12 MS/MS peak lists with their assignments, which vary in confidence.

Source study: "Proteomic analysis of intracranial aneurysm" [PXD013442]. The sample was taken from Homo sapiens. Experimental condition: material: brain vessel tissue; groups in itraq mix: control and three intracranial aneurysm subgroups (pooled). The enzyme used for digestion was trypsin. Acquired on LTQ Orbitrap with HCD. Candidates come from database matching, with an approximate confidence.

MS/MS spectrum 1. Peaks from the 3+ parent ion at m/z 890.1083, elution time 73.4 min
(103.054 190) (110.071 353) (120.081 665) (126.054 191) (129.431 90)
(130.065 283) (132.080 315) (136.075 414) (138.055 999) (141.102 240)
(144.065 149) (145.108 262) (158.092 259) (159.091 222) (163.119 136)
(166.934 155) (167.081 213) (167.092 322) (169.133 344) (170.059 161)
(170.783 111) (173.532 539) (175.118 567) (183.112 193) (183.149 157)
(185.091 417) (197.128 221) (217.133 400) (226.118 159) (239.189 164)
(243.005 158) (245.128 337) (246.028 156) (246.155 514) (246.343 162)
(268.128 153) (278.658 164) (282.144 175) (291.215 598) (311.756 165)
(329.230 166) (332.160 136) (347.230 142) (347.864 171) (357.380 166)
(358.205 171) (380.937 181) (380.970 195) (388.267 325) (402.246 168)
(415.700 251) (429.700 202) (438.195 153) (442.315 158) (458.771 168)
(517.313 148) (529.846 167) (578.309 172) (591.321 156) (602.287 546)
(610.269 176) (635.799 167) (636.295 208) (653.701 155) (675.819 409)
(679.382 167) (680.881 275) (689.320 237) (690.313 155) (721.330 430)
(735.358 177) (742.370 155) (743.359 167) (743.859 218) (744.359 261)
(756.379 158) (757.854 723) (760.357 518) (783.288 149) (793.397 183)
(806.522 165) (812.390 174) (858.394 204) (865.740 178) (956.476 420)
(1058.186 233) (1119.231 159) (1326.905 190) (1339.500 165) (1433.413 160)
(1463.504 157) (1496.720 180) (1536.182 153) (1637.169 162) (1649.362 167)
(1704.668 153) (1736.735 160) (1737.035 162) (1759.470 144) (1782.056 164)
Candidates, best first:
  [iTRAQ4plex]-FNEE[Carbamidomethyl]HIPDSPFVVPVASPSGDAR, less likely, 20%
  [iTRAQ4plex]-FNE[Carbamidomethyl]EHIPDSPFVVPVASPSGDAR, less likely, 20%
Observed mass: 2667.303 Da
Labelled peaks (best match):
110.07: H immonium
120.08: F immonium
145.11: tag ion
158.09: y1-NH3
175.12: y1
246.16: y2
332.16: int(SPF)
429.70: b5^2
602.29: y6
635.80: b9^2
636.30: b9^2 iso1
675.82: b10-NH3^2
689.32: y7
721.33: b4
757.85: b11^2
760.36: y8
858.39: b5
956.48: y10

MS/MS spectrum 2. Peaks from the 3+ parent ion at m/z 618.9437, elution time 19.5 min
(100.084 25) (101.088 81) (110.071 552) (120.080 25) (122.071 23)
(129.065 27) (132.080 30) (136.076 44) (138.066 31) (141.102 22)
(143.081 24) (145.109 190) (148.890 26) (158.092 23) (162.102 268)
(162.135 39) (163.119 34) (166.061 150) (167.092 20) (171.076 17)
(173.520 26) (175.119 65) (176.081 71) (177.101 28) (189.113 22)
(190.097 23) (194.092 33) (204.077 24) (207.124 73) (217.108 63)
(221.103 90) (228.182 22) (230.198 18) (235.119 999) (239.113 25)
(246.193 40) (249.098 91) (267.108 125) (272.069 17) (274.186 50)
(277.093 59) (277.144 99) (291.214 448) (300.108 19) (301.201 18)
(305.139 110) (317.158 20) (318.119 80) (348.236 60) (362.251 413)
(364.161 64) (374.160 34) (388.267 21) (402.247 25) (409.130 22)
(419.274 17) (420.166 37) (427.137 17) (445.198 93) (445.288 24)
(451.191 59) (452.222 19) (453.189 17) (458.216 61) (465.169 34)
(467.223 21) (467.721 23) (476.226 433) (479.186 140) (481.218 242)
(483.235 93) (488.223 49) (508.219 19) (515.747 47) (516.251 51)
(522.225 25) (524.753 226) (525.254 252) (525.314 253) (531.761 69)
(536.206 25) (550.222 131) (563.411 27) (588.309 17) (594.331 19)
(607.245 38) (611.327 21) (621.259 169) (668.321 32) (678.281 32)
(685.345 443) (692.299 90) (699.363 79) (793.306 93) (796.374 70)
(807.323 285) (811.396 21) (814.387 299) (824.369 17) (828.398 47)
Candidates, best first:
  [iTRAQ4plex]-C[Carbamidomethyl]C[Propionamide]AAADPHEC[Carbamidomethyl]YAK[iTRAQ4plex], highly likely, 90%
Share of listed intensity explained: 69%
Observed mass: 1853.809 Da
Labelled peaks:
110.07: H immonium
136.08: Y immonium
143.08: int(AA)
145.11: tag ion
207.12: int(PH-CO)
235.12: int(PH)
239.11: int(HE-CO)
249.10: int(HE-H2O)
267.11: int(HE)
274.19: y1-NH3
277.14: a1
291.21: y1
305.14: b1
362.25: y2
364.16: int(PHE)
409.13: int(HEC[Carbamidomethyl]-H2O)
427.14: int(HEC[Carbamidomethyl])
451.19: a2
467.22: y6-H2O^2
467.72: y6-H2O^2 iso1
476.23: y6^2
479.19: b2
515.75: y7-H2O^2
516.25: y7-H2O^2 iso1
522.23: a3
524.75: y7^2
525.25: y7^2 iso1
525.31: y3
550.22: b3
621.26: b4
668.32: y4-NH3
685.35: y4
692.30: b5
796.37: y5-H2O
807.32: b6
814.39: y5

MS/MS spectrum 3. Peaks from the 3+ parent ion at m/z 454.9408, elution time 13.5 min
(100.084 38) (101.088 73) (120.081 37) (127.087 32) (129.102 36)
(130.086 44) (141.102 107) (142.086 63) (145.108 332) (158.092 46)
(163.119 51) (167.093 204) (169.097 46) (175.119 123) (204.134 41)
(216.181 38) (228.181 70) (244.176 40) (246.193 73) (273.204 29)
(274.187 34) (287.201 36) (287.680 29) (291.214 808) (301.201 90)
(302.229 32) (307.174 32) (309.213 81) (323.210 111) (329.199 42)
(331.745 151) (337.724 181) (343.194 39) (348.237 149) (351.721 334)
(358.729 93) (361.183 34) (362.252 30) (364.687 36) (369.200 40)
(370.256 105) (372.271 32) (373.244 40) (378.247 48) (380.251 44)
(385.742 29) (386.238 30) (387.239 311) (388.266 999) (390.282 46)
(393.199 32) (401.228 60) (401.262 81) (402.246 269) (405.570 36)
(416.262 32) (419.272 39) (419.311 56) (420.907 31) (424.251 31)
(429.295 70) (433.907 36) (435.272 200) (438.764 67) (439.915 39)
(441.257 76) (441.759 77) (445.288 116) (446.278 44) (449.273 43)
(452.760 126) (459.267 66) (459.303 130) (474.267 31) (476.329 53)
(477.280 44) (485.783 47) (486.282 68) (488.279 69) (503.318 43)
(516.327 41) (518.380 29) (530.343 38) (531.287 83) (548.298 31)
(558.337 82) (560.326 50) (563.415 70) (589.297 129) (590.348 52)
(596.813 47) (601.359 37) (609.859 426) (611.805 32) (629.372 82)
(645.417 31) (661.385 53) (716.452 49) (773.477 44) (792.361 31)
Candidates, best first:
  [iTRAQ4plex]-VK[iTRAQ4plex]E[Carbamidomethyl]AMAPK[iTRAQ4plex], more likely than not, 65%
Observed mass: 1361.801 Da
Labelled peaks:
145.11: tag ion
216.18: a1
244.18: b1
273.20: y1-H2O
274.19: y1-NH3
291.21: y1
351.72: b3^2
370.26: y2-H2O
387.24: b4^2
388.27: y2
449.27: precursor-NH3^3
452.76: b5^2
459.30: y3
488.28: b6^2
560.33: y7^2
590.35: y4
661.39: y5
773.48: b4

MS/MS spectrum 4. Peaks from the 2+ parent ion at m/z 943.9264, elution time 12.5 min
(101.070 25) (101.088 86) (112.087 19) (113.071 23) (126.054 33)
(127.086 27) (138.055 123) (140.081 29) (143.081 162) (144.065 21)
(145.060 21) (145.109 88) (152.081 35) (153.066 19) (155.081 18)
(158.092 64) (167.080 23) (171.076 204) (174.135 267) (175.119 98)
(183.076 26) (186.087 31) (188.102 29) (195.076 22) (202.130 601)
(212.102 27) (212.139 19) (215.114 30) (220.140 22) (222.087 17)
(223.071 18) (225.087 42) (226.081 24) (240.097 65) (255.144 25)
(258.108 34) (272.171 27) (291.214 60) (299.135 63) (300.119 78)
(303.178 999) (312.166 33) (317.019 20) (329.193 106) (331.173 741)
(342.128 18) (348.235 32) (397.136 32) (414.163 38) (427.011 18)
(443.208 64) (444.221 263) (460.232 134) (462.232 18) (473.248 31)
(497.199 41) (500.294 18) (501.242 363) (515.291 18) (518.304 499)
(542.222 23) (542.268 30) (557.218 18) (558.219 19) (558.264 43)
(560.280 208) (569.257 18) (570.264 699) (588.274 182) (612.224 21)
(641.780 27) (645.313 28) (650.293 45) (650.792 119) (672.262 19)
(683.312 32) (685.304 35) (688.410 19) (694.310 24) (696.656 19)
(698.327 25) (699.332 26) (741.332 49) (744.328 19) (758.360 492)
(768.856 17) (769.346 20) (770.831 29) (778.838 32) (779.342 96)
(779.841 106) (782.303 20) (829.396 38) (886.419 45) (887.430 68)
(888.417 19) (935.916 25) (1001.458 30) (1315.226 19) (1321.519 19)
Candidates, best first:
  [iTRAQ4plex]-GEP[Oxidation]GSP[Oxidation]GENGAP[Oxidation]GQMGPR, more likely than not, 75%
Observed mass: 1885.838 Da
Labelled peaks:
101.07: Q immonium
112.09: R-NH3 immonium
127.09: int(GP-CO)
143.08: int(P[Oxidation]G-CO)
145.06: int(GS)
145.11: tag ion
155.08: int(GP)
158.09: y1-NH3
171.08: int(P[Oxidation]G)
174.14: a1
175.12: y1
186.09: int(GQ)
202.13: b1
240.10: int(P[Oxidation]GS-H2O)
255.14: y2-NH3
258.11: int(P[Oxidation]GS)
272.17: y2
299.14: int(P[Oxidation]GQ)
300.12: int(EP[Oxidation]G)
303.18: a2
312.17: y3-NH3
329.19: y3
331.17: b2
414.16: int(P[Oxidation]GEN)
443.21: y4-NH3
444.22: b3
460.23: y4
473.25: a4
501.24: b4
542.22: int(P[Oxidation]GENGA)
557.22: int(P[Oxidation]GSP[Oxidation]GE)
560.28: a5
570.26: b5-H2O
588.27: b5
641.78: y13-NH3^2
645.31: y6
650.29: y13^2
683.31: b6-H2O
741.33: y7-NH3
758.36: y7
778.84: y16^2
829.40: y8
886.42: y9

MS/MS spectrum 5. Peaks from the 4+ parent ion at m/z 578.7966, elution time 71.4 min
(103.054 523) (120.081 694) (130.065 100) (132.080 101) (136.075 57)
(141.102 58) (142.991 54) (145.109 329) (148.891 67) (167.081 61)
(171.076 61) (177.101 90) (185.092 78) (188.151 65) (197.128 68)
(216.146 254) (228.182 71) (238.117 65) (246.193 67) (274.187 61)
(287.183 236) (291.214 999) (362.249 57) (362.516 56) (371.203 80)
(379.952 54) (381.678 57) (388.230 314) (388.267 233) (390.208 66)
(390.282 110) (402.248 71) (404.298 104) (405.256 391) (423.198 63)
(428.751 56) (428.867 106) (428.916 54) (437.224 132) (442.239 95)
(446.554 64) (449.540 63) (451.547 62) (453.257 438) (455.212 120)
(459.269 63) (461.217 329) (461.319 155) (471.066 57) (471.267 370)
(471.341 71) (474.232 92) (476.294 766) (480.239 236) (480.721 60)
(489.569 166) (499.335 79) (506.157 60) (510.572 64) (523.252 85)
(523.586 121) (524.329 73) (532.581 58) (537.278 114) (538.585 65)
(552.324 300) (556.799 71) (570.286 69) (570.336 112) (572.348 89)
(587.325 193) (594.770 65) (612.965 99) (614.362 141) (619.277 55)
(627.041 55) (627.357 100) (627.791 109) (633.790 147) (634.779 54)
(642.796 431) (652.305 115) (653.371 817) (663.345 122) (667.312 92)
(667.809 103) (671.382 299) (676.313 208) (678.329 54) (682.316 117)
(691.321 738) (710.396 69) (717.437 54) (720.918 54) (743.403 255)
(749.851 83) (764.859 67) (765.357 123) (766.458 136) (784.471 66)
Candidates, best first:
  [iTRAQ4plex]-AAPSVTLFPPSSEELQANK[iTRAQ4plex] + a calcium ion in place of two protons (+37.947 Da) (site open), highly likely, 90%
Observed mass: 2311.157 Da
Labelled peaks:
120.08: F immonium
145.11: tag ion
167.08: int(PS-H2O)
185.09: int(PS)
188.15: a1
216.15: b1
274.19: y1-NH3
287.18: b2
291.21: y1
388.23: y2-NH3
405.26: y2
453.26: b4-H2O
459.27: y3-NH3
471.27: b4
476.29: y3
552.32: b5-H2O
570.34: b5
587.33: y4-NH3
633.79: y10-H2O^2
642.80: y10^2
653.37: b6-H2O
671.38: b6
682.32: y11-H2O^2
691.32: y11^2
717.44: y5
764.86: y12^2
765.36: y12^2 iso1
766.46: b7-H2O
784.47: b7

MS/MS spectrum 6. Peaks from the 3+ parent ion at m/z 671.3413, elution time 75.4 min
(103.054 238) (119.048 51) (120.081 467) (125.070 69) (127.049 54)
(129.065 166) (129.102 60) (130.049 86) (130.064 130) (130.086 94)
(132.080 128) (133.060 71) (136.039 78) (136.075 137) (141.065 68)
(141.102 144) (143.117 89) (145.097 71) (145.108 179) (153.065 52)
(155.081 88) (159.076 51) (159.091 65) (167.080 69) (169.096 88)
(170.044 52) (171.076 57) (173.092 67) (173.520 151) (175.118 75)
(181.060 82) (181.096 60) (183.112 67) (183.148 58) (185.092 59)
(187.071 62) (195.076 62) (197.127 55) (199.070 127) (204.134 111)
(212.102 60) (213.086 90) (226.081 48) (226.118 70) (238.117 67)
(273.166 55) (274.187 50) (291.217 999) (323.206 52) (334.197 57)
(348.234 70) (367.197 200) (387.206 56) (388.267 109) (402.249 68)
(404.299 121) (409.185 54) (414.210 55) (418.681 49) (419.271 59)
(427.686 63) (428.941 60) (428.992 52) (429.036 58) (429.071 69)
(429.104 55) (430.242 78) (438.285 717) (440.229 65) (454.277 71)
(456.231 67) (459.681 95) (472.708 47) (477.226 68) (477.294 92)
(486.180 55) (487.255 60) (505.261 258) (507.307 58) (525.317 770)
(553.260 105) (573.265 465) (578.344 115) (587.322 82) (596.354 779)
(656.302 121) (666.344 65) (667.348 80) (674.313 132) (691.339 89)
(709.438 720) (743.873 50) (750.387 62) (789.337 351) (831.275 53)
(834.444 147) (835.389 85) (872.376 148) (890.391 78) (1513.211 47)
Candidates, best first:
  [iTRAQ4plex]-E[Dehydrated]TTDTDTADQVIASFK[iTRAQ4plex], about even, 60%
  [iTRAQ4plex]-ET[Dehydrated]TDTDTADQVIASFK[iTRAQ4plex], less likely, 10%
  [iTRAQ4plex]-ETT[Dehydrated]DTDTADQVIASFK[iTRAQ4plex], less likely, 10%
  [iTRAQ4plex]-ETTD[Dehydrated]TDTADQVIASFK[iTRAQ4plex], less likely, 5%
Observed mass: 2011.002 Da
Labelled peaks (best match):
120.08: F immonium
141.07: int(AS-H2O)
145.10: int(TA-CO)
155.08: int(TA-H2O)
159.08: int(AS)
173.09: int(TA)
187.07: int(AD)
274.19: y1-NH3
291.22: y1
430.24: a3
438.29: y2
440.23: b3-H2O
507.31: y3-H2O
525.32: y3
573.27: b4
578.34: y4-H2O
596.35: y4
656.30: b5-H2O
674.31: b5
709.44: y5
789.34: b6
872.38: b7-H2O
890.39: b7

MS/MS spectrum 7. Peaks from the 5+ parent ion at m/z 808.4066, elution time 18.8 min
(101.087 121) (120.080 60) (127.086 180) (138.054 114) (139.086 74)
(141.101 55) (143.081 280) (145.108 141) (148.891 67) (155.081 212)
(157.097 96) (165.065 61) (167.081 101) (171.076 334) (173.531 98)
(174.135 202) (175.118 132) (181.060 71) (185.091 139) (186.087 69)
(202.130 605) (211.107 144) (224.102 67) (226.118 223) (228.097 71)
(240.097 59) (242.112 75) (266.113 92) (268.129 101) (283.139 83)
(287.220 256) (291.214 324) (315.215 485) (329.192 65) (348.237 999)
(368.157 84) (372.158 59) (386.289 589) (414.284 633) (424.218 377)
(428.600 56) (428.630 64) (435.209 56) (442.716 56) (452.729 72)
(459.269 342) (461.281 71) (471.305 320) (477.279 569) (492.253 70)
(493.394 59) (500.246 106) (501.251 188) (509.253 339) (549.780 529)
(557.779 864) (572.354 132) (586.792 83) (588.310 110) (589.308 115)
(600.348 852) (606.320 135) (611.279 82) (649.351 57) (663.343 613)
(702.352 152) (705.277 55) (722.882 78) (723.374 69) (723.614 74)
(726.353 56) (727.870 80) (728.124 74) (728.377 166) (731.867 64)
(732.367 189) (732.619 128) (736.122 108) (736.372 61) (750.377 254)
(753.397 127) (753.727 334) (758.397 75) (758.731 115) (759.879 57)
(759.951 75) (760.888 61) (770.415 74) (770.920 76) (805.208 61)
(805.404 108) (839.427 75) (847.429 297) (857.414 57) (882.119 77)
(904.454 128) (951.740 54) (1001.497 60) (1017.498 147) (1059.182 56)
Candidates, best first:
  [iTRAQ4plex]-GLVGEP[Oxidation]GPAGSK[iTRAQ4plex]GESGNK[iTRAQ4plex]GEP[Oxidation]GSAGPQGPP[Oxidation]GPSGEEGK[iTRAQ4plex], less likely, 35%
Observed mass: 4036.997 Da
Labelled peaks:
127.09: int(GP-CO)
143.08: int(P[Oxidation]G-CO)
145.11: tag ion
155.08: int(GP)
157.10: int(VG)
167.08: int(PS-H2O)
171.08: int(P[Oxidation]G)
174.14: a1
185.09: int(PS)
186.09: int(QG)
202.13: b1
211.11: int(PP[Oxidation])
224.10: int(GPS-H2O)
226.12: int(PQ)
242.11: int(GPS)
268.13: int(P[Oxidation]GP)
283.14: int(GPQ)
287.22: a2
291.21: y1
315.22: b2
348.24: y2
386.29: a3
414.28: b3
424.22: y7^2
452.73: y8^2
459.27: y3-H2O
471.31: b4
477.28: y3
500.25: y9-H2O^2
509.25: y9^2
557.78: y10^2
572.35: a5
588.31: y4-H2O
600.35: b5
606.32: y4
663.34: y5
732.37: y6-H2O
750.38: y6
770.42: b7
770.92: b14^2
847.43: y7
904.45: y8
1017.50: y9

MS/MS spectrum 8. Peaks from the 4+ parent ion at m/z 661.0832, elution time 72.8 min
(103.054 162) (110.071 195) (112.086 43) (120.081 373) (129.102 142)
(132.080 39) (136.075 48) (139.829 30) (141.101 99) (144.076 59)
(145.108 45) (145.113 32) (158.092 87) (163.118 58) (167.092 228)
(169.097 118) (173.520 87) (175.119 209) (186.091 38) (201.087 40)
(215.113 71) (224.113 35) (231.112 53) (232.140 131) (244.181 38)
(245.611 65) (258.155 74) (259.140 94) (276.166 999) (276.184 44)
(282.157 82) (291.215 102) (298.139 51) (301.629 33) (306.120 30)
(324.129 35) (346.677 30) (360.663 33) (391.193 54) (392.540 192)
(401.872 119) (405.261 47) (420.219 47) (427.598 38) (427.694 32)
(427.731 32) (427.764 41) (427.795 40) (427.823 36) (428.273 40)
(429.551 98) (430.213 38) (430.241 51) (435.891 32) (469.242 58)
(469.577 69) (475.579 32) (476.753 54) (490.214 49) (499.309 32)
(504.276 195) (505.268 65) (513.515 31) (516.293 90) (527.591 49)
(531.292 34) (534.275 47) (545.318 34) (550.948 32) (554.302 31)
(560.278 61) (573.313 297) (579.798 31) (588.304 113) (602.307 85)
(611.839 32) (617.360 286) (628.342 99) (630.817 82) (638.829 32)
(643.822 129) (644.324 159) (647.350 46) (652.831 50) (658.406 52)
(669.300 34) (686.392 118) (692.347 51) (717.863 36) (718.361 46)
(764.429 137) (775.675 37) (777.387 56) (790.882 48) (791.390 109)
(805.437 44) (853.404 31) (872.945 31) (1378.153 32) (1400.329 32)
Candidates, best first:
  [iTRAQ4plex]-VSGQGLHEGH[Carbamidomethyl]TFEPAEFIIDTR, more likely than not, 65%
  [iTRAQ4plex]-VSGQGLH[Carbamidomethyl]EGHTFEPAEFIIDTR, less likely, 5%
Observed mass: 2640.304 Da
Labelled peaks (best match):
110.07: H immonium
112.09: R-NH3 immonium
120.08: F immonium
141.10: int(PA-CO)
145.11: tag ion
158.09: y1-NH3
169.10: int(PA)
175.12: y1
201.09: int(AE)
244.18: b1
258.16: y2-H2O
259.14: y2-NH3
276.17: y2
298.14: int(EPA)
306.12: int(HEG-H2O)
324.13: int(HEG)
391.19: y3
401.87: b10^3
476.75: b8^2
504.28: y4
505.27: b9^2
516.29: b4
527.59: b13^3
531.29: y9^2
545.32: a5
573.31: b5
602.31: b10^2
617.36: y5
643.82: b11-H2O^2
644.32: b11-NH3^2
652.83: b11^2
686.39: b6
764.43: y6
790.88: b13^2
805.44: b7-H2O

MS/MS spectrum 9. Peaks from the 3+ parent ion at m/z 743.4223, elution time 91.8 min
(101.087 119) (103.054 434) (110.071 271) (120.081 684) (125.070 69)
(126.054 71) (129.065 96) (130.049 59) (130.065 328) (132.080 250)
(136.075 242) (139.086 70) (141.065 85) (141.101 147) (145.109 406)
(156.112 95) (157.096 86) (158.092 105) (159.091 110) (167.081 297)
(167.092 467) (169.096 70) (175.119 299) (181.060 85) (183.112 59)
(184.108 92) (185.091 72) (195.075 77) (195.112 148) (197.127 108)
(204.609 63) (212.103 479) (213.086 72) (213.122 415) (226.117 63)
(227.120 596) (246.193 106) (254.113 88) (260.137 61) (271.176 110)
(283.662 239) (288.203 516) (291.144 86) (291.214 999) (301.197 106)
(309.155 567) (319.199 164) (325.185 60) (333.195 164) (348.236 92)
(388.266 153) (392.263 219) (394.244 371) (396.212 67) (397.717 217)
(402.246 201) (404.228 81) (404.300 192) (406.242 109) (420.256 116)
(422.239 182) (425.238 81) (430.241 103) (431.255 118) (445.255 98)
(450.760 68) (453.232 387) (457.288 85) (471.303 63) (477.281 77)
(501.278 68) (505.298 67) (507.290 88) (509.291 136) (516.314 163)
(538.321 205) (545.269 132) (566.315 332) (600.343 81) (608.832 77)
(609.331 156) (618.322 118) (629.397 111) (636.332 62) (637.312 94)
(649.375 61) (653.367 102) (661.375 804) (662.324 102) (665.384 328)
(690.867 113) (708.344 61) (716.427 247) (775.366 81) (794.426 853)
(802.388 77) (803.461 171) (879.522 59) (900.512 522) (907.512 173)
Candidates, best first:
  [iTRAQ4plex]-NH[Carbamidomethyl]LVEIPPNLPSSLVELR, more likely than not, 75%
Observed mass: 2227.245 Da
Labelled peaks:
110.07: H immonium
145.11: tag ion
158.09: y1-NH3
175.12: y1
227.12: b2^2
271.18: y2-NH3
283.66: b3^2
288.20: y2
309.16: int(PPN)
325.19: int(PNL)
333.20: b4^2
397.72: b5^2
422.24: int(IPPN)
425.24: a2
445.26: b6-H2O^2
450.76: y8^2
453.23: b2
516.31: y4
538.32: a3
566.32: b3
629.40: y5
661.38: y12^2
665.38: b4
716.43: y6
794.43: b5
803.46: y7
879.52: a6
900.51: y8
907.51: b6

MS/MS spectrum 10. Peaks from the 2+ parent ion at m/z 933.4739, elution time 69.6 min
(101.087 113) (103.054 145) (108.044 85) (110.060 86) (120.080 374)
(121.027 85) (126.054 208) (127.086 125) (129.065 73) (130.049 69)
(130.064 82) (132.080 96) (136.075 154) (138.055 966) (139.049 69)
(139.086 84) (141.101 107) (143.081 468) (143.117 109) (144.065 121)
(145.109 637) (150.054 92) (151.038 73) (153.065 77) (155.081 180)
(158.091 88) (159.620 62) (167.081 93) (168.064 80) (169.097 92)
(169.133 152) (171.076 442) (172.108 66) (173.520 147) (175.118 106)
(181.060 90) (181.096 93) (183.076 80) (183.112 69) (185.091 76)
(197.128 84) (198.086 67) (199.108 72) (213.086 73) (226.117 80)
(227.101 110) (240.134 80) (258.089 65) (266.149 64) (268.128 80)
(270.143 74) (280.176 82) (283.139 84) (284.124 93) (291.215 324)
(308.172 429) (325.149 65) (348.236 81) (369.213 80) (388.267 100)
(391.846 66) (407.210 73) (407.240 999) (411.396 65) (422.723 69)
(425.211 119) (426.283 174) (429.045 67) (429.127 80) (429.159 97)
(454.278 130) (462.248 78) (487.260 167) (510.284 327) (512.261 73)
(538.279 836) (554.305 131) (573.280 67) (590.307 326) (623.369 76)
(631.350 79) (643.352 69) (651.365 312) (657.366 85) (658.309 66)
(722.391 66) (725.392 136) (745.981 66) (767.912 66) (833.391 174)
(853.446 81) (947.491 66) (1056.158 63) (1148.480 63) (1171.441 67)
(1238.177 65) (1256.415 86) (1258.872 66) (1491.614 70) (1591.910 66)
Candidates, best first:
  [iTRAQ4plex]-YVMLPVADQDQC[Propionamide]IR, more likely than not, 75%
Observed mass: 1864.933 Da
Labelled peaks:
136.08: Y immonium
145.11: tag ion
158.09: y1-NH3
175.12: y1
280.18: a1
308.17: b1
407.24: b2
462.25: y3
510.28: a3
538.28: b3
573.28: y4-NH3
590.31: y4
623.37: a4
651.37: b4
833.39: y6

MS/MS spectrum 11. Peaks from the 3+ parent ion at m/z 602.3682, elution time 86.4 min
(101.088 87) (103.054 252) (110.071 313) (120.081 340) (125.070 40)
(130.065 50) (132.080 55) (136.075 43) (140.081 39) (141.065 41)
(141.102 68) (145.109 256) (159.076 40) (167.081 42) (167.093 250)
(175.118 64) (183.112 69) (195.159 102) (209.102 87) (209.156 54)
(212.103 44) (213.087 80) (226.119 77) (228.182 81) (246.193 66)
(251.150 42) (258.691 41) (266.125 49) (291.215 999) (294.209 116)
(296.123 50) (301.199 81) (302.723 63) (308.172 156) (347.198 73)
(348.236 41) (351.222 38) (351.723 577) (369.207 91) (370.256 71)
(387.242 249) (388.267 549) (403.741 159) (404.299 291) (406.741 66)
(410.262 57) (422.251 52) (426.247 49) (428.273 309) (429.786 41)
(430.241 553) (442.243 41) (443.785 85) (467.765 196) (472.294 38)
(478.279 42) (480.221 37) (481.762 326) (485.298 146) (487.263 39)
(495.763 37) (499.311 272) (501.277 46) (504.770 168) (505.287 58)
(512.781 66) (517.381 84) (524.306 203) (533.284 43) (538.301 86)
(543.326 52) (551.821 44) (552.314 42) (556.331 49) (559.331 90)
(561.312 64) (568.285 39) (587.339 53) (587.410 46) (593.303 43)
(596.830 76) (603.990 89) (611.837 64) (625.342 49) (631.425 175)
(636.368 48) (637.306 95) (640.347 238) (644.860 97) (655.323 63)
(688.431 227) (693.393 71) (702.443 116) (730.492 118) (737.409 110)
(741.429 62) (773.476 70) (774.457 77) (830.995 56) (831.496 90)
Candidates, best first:
  [iTRAQ4plex]-IGDLH[Carbamidomethyl]PQIVNLLK[iTRAQ4plex], highly likely, 90%
Share of listed intensity explained: 33%
Observed mass: 1804.083 Da
Labelled peaks:
110.07: H immonium
145.11: tag ion
291.22: y1
369.21: b5^2
404.30: y2
430.24: b3
480.22: int(GDLH[Carbamidomethyl])
481.76: b7^2
517.38: y3
533.28: int(LH[Carbamidomethyl]PQ)
538.30: b8^2
543.33: b4
552.31: int(PQIVN)
631.43: y4
644.86: b10^2
688.43: y10^2
730.49: y5
737.41: b5
774.46: y12^2

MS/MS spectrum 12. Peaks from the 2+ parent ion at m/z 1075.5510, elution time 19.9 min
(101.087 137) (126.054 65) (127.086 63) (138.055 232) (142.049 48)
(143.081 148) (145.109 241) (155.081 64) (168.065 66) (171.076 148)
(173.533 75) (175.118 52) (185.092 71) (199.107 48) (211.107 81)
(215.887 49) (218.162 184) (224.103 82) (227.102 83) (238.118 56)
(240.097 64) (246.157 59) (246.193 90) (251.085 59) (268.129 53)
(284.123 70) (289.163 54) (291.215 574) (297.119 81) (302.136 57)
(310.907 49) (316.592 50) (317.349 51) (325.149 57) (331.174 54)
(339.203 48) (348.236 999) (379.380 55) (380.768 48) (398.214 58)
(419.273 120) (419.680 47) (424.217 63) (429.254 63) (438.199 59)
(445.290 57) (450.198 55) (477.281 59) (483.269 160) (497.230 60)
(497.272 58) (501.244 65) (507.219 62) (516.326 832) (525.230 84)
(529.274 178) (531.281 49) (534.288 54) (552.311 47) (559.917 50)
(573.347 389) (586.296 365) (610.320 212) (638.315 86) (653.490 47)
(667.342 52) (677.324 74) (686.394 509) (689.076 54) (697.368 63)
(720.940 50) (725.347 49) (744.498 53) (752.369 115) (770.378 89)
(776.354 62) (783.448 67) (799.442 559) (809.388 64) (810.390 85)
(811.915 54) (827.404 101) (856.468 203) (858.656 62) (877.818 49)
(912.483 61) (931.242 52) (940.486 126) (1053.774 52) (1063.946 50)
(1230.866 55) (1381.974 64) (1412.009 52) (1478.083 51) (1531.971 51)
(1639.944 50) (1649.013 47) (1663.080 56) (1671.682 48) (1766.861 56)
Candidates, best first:
  [iTRAQ4plex]-TGP[Oxidation]P[Oxidation]GPSGISGPP[Oxidation]GP[Oxidation]P[Oxidation]GPAGK[iTRAQ4plex], more likely than not, 70%
Observed mass: 2149.087 Da
Labelled peaks:
127.09: int(GP-CO)
143.08: int(GP[Oxidation]-CO)
145.11: tag ion
155.08: int(GP)
171.08: int(GP[Oxidation])
185.09: int(PS)
199.11: int(P[Oxidation]P[Oxidation]-CO)
211.11: int(PP[Oxidation])
218.16: a1
227.10: int(P[Oxidation]P[Oxidation])
246.16: b1
268.13: int(P[Oxidation]GP)
284.12: int(GP[Oxidation]P[Oxidation])
291.22: y1
325.15: int(GPP[Oxidation]G)
348.24: y2
398.21: b3-H2O
419.27: y3
516.33: y4
525.23: int(P[Oxidation]P[Oxidation]GPSG)
529.27: b4
573.35: y5
586.30: b5
686.39: y6
752.37: b7-H2O
770.38: b7
799.44: y7
809.39: b8-H2O
827.40: b8
856.47: y8
940.49: b9